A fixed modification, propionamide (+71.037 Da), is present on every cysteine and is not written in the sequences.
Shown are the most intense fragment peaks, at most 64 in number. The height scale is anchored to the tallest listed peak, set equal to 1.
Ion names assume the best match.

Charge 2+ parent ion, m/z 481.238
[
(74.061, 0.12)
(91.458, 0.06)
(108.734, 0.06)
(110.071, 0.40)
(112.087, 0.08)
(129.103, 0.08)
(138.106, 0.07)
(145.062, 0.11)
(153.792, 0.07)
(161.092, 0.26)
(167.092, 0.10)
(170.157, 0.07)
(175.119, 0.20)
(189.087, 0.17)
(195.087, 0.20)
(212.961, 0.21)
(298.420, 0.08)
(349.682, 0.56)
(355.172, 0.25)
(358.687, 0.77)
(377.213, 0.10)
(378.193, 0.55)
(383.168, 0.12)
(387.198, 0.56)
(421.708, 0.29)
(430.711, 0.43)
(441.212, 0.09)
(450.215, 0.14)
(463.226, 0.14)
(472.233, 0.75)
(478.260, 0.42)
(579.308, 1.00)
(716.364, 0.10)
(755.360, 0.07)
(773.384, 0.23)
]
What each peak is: 175.12 (y1), 377.21 (y3), 478.26 (y4), 579.31 (y5), 716.36 (y6), 358.69 (y6++), 773.38 (y7), 387.20 (y7++), 430.71 (y8++), 189.09 (b2), 383.17 (b4), 349.68 (y6-H2O++), 378.19 (y7-H2O++), 421.71 (y8-H2O++), 74.06 (a1), 161.09 (a2), 355.17 (a4), 472.23 (parent-H2O++), 145.06 (int(SG)), 167.09 (int(GH-CO)), 195.09 (int(GH)), 110.07 (imm(H)), 112.09 (imm(R-NH3))
Rank 1: TSGHTTTTR [99%]
Formula: C37H64N14O16 | Bonds covered: 7 of 8 | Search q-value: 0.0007 | Protein: Fibrinogen alpha chain (FGA, P02672) | Protein positions: 444-452 | Precursor neutral mass: 960.461 Da | Stretches of unproven order: none

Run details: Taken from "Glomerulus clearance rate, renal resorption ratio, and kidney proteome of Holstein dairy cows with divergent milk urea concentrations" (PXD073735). The specimen is from Bos taurus. The peptides result from digestion with trypsin. Which instrument? Q Exactive HF.